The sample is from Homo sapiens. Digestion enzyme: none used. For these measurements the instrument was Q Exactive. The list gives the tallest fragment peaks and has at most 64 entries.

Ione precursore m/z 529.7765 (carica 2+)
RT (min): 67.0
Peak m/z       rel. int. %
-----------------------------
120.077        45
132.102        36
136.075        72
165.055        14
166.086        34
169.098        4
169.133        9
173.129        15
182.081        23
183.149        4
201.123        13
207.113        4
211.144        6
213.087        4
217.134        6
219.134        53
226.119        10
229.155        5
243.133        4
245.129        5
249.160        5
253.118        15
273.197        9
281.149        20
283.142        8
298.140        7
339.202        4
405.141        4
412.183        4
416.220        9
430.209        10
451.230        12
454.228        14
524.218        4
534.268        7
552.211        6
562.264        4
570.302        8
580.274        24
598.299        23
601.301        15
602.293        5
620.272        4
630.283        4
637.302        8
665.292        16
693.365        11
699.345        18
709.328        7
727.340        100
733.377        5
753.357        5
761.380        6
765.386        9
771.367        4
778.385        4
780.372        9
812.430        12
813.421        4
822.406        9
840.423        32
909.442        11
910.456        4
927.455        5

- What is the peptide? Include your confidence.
  FPAGGPAELSL
Certainty: 0.90

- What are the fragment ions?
  y1	132.102
y2	219.134
b2	245.129
b5	430.209
b7	598.299
b8	727.340
b9	840.423
b10	927.455
y2-H2O	201.123
b8-H2O	709.328
b9-H2O	822.406
b10-H2O	909.442
a2	217.134
a7	570.302
a8	699.345
a9	812.430
PAG internal	226.119
PAGG internal	283.142
PAE internal	298.140
PAGGPA internal	451.230

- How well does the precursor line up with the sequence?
  Calculation gives m/z 529.7795, hence an error of -5.6 ppm.